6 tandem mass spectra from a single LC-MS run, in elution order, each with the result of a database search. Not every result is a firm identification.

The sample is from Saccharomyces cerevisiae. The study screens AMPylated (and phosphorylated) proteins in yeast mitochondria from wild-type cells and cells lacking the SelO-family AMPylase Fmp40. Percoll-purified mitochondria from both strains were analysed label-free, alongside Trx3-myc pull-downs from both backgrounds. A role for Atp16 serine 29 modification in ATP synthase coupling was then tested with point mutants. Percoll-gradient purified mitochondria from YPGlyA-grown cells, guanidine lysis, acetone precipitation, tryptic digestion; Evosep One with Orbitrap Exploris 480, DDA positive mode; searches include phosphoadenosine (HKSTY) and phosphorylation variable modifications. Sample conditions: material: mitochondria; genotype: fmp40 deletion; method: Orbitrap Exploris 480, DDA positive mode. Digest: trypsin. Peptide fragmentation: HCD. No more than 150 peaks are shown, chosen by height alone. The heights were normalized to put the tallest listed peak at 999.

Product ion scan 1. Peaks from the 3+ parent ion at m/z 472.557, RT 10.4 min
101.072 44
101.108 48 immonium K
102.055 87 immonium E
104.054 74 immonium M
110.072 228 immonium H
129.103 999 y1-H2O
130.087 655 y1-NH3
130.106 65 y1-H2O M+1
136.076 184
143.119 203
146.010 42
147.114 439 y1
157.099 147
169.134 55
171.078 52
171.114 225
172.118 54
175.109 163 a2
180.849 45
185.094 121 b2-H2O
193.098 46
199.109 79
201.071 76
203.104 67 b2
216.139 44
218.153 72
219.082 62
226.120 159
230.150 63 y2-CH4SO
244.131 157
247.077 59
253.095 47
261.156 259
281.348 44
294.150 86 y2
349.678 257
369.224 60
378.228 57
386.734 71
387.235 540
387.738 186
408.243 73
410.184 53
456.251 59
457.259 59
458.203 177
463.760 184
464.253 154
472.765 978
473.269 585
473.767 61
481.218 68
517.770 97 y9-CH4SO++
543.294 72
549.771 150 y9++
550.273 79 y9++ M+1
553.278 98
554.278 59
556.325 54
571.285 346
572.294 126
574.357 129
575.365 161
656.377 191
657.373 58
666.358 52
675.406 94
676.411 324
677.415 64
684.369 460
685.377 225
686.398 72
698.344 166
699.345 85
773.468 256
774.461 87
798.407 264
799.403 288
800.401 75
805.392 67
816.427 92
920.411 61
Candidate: TTDPDHIENVM(+15.99)K
Conf.: good, 90%
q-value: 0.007; Protein match: Methionine--tRNA ligase, mitochondrial (MSM1, P22438); Neutral mass: 1414.649 Da

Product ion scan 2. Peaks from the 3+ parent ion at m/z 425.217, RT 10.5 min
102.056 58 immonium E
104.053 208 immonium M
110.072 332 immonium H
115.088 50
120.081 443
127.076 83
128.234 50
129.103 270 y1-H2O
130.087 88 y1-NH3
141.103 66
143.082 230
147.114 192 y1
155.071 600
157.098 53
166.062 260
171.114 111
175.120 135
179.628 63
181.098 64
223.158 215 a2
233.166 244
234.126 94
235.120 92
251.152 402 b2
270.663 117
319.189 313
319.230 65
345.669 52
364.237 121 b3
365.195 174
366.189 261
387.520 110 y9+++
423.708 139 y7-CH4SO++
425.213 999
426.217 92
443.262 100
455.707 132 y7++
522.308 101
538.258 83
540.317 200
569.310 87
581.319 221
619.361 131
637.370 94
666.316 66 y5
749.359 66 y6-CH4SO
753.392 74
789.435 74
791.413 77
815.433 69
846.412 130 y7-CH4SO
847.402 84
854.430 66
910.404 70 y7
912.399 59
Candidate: IHLPM(+15.99)EDM(+15.99)KK
Conf.: good, 90%
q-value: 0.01; Protein match: Small ribosomal subunit protein uS8m (MRPS8, Q03799); Neutral mass: 1272.629 Da

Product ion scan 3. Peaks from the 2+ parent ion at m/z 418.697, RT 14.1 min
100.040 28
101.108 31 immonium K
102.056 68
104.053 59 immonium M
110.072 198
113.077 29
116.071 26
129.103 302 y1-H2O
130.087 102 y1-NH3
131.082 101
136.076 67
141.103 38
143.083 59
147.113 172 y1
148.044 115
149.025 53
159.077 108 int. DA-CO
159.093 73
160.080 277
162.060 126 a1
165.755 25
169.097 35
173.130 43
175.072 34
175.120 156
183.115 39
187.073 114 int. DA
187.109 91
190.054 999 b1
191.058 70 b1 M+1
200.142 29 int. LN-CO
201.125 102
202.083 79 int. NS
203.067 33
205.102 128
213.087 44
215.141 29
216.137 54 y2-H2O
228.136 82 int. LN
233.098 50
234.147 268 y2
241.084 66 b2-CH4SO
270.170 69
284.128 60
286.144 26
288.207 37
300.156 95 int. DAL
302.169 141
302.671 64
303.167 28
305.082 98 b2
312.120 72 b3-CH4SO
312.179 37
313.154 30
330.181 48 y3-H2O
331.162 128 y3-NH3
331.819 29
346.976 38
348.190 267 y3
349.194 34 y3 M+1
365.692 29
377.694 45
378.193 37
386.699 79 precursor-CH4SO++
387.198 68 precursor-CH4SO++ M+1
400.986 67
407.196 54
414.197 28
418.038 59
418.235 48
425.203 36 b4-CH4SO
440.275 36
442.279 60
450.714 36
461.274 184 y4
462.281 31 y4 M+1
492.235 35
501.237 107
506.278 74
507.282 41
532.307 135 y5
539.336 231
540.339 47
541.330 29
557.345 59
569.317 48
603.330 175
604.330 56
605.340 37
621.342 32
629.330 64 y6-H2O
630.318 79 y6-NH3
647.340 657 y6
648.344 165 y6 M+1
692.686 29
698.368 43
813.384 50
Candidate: (+42.01)-M(+15.99)DALNSK
Conf.: firm, 99%
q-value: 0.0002; Protein match: Mitochondrial import inner membrane translocase subunit TIM9 (TIM9, O74700); Neutral mass: 835.379 Da

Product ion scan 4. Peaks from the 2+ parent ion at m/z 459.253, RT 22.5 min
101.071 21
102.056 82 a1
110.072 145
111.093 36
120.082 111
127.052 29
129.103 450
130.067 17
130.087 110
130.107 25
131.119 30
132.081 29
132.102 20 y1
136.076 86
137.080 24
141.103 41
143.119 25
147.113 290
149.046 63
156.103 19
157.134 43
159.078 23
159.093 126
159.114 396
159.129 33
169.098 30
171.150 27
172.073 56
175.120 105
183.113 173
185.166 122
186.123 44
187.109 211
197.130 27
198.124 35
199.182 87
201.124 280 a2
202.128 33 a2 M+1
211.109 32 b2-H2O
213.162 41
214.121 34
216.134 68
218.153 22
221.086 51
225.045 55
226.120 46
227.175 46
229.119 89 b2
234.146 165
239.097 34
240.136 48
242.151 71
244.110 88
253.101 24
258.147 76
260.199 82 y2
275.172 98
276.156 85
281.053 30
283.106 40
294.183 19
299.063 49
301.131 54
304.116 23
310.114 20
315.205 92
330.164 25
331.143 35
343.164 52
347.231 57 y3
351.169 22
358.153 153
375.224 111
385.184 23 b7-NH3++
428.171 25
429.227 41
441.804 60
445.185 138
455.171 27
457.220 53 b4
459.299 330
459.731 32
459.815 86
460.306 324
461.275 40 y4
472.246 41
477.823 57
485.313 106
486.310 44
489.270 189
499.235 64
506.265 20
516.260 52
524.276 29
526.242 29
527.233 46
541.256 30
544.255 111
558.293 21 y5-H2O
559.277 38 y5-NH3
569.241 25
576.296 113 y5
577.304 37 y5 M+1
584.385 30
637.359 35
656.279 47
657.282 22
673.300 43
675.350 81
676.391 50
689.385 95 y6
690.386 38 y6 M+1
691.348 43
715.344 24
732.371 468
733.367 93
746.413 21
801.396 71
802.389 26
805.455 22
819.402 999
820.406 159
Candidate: EVIDNSKL
Conf.: fair, 75%
Neutral mass: 916.491 Da
Apparently also in the isolation window: VSGWNVEK, 2+, precursor 459.74. Ions: y1 147.113, b2 187.109, y2 276.156, y3 375.224, y4 489.270, b5 544.255, y5 675.350, y6 732.371, y7 819.402

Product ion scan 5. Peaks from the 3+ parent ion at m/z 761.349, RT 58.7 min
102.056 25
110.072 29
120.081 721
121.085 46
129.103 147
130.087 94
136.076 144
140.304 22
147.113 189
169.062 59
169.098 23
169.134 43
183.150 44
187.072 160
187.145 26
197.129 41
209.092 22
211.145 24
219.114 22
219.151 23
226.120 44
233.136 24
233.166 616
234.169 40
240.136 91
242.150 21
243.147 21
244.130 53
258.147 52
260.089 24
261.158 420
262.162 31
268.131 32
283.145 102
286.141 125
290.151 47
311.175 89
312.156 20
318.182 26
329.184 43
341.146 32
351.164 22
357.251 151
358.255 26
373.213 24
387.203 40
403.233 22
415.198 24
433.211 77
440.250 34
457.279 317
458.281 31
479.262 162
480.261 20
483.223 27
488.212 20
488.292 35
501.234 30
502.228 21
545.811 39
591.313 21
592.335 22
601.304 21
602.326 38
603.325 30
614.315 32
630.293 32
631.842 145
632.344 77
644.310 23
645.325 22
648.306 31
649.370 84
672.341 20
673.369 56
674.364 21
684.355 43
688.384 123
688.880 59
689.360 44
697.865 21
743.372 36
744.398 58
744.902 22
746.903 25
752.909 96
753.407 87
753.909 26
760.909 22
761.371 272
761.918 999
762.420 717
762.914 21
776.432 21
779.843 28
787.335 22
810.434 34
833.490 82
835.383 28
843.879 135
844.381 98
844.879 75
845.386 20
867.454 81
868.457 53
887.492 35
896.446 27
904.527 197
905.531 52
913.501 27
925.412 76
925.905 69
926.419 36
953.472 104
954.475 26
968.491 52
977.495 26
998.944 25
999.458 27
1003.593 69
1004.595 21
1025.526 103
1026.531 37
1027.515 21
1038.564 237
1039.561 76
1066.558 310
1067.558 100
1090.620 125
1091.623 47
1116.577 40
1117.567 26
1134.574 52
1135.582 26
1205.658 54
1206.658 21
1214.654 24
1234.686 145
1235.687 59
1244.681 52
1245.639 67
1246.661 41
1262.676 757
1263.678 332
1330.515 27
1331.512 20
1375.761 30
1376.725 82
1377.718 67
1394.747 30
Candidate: unassigned
Neutral mass: 2281.025 Da

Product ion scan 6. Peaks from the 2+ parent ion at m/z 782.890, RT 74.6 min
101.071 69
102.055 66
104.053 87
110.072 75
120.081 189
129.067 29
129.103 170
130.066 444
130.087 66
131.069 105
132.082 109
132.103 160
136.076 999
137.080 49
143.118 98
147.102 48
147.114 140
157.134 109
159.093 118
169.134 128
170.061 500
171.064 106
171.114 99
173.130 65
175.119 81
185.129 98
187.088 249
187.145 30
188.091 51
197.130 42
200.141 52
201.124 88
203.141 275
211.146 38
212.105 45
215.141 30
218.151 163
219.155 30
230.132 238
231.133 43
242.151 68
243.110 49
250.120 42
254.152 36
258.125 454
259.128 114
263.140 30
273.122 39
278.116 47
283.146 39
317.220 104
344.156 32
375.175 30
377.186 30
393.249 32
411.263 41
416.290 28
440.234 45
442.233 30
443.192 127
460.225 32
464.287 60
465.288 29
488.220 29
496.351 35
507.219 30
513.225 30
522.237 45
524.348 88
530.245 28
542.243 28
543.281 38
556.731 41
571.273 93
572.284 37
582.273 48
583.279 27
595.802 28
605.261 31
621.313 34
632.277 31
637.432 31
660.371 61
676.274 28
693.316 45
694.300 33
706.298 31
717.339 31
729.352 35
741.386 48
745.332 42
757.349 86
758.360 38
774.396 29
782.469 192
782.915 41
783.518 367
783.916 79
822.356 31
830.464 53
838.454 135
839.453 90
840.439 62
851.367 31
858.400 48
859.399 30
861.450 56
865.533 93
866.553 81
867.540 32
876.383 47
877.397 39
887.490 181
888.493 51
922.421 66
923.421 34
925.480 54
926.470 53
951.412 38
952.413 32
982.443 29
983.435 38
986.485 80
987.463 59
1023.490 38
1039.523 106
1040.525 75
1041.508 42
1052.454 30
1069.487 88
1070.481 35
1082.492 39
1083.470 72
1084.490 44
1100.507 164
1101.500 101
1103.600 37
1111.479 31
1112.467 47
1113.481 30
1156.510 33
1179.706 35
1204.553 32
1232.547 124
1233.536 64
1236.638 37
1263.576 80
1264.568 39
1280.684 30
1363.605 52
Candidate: no peptide assigned
Neutral mass: 1563.765 Da